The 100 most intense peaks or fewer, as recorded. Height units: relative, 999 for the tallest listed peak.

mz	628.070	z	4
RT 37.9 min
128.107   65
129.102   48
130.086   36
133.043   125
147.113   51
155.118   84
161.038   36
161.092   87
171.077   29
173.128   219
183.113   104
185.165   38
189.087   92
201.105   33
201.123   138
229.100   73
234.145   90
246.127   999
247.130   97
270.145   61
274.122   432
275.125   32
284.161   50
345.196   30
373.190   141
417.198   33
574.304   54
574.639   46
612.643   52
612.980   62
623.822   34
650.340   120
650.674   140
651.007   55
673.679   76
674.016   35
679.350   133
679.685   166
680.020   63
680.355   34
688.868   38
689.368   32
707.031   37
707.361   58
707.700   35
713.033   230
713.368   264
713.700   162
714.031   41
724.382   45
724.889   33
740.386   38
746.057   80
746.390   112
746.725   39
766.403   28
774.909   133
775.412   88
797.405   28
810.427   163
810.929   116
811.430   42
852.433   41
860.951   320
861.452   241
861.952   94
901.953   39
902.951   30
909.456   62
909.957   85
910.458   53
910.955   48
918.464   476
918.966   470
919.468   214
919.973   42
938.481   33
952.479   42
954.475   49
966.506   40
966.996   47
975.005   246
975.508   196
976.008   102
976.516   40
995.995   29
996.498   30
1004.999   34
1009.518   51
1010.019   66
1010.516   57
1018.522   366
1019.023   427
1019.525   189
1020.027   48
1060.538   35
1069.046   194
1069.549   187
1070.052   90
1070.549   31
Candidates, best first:
* C[Carbamidomethyl]LVTSLDTATAGHGRRTQHNVSK, probability 99%
Chemical formula: C102H173N37O35S | Backbone bonds with an ion: 12 of 22 | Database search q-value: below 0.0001 | Species: Trichoplusia ni | Residues the ladder does not order: C1-L2, G12-V21
Marked peaks:
m/z 246.13: a2
m/z 918.46: y17^2
m/z 918.97: y17^2 isotope
m/z 274.12: b2
m/z 1019.02: y19^2 isotope
m/z 1018.52: y19^2
m/z 860.95: y16^2
m/z 713.37: y20^3 isotope
m/z 975.01: y18^2
m/z 861.45: y16^2 isotope
m/z 713.03: y20^3
m/z 173.13: internal VT-CO
m/z 919.47: y17^2 2nd isotope
m/z 975.51: y18^2 isotope
m/z 1069.05: y20^2
m/z 1019.53: y19^2 2nd isotope
m/z 1069.55: y20^2 isotope
m/z 679.69: y19^3 isotope
m/z 810.43: y15^2
m/z 713.70: y20^3 2nd isotope
m/z 373.19: b3
m/z 650.67: y18^3 isotope
m/z 201.12: internal VT
m/z 679.35: y19^3
m/z 774.91: y14^2
m/z 133.04: a1
m/z 650.34: y18^3
m/z 810.93: y15^2 isotope
m/z 746.39: y21^3 isotope
m/z 183.11: internal VT-H2O
m/z 976.01: y18^2 2nd isotope
m/z 247.13: a2 isotope
m/z 861.95: y16^2 2nd isotope
m/z 189.09: internal TS
m/z 1070.05: y20^2 2nd isotope
m/z 234.15: y2
m/z 775.41: y14^2 isotope
m/z 161.09: internal TS-CO
m/z 909.96: y17-NH3^2
m/z 746.06: y21^3
m/z 1010.02: y19-H2O^2 isotope
m/z 680.02: y19^3 2nd isotope
m/z 612.98: y17^3 isotope
m/z 909.46: y17-H2O^2
m/z 1010.52: y19-H2O^2 2nd isotope
m/z 651.01: y18^3 2nd isotope
m/z 574.30: y16^3
m/z 910.46: y17-NH3^2 isotope
m/z 612.64: y17^3
m/z 147.11: y1
m/z 1009.52: y19-H2O^2
m/z 954.48: b18-H2O^2
m/z 129.10: y1-H2O
m/z 910.96: y17-NH3^2 2nd isotope
m/z 1020.03: y19^2 3rd isotope
m/z 574.64: y16^3 isotope
m/z 724.38: y13^2
m/z 919.97: y17^2 3rd isotope
m/z 811.43: y15^2 2nd isotope
m/z 852.43: y16-NH3^2
m/z 714.03: y20^3 3rd isotope
m/z 976.52: y18^2 3rd isotope
m/z 746.73: y21^3 2nd isotope
m/z 688.87: y12^2
m/z 130.09: y1-NH3
m/z 623.82: parent-NH3^4
m/z 680.36: y19^3 3rd isotope
m/z 417.20: internal TSLD
m/z 724.89: y13^2 isotope
m/z 689.37: y12^2 isotope
m/z 275.13: b2 isotope
m/z 1070.55: y20^2 3rd isotope
m/z 345.20: a3
m/z 171.08: internal TS-H2O

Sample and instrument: The sample analysed here came from Trichoplusia ni. Sample conditions: strain: High Five cells; material: purified recombinant human UBR4/KCMF1/CALM1 complex with copurified insect proteins; extract: HisTrap affinity and size-exclusion purification. Proteolysis: trypsin. Which instrument and fragmentation? Orbitrap Exploris 480 and HCD.